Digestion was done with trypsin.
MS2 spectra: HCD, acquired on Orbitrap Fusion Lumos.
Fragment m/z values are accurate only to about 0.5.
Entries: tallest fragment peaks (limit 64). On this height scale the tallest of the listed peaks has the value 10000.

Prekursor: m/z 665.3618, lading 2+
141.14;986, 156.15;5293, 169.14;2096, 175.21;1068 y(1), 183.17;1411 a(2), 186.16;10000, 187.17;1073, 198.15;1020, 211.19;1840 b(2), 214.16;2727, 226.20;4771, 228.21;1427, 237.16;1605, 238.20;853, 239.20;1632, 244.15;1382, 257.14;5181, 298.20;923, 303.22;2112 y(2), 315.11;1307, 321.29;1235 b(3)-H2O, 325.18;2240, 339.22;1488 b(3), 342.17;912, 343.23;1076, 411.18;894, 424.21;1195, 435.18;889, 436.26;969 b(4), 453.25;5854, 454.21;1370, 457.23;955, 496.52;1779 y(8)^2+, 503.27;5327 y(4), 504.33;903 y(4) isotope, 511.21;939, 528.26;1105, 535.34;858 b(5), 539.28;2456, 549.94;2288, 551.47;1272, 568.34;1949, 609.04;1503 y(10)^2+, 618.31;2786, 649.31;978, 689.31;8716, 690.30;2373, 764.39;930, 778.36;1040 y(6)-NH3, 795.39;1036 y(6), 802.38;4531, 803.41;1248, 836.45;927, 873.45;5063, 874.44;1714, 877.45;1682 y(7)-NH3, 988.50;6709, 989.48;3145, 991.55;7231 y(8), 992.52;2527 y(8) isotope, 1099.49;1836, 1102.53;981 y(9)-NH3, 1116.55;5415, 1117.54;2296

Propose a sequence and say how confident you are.
LPQPVYETVQR (very strong)